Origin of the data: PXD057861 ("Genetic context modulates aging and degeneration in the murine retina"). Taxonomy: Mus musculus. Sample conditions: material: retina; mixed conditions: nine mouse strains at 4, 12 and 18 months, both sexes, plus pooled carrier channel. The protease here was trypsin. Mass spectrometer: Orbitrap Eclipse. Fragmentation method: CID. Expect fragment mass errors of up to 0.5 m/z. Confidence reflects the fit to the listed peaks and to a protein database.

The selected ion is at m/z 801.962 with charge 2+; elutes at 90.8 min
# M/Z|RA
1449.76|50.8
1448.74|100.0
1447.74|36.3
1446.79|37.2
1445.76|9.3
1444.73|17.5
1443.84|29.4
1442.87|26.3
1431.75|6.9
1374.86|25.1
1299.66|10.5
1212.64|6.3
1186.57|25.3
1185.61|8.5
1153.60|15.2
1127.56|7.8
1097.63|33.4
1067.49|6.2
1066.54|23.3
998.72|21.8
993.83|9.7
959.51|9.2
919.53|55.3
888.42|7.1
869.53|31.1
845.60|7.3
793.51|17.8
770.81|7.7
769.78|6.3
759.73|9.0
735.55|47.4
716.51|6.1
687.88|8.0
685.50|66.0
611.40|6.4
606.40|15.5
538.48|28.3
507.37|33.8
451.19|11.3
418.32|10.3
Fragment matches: y1 = 451.19 | y2 = 611.40 | y8 = 1185.61 | b1 = 418.32 | b5 = 716.51 | b6 = 845.60
Peptide call: (+304.21)-IGGLAEFC(+57.02)K(+304.21) [0.70]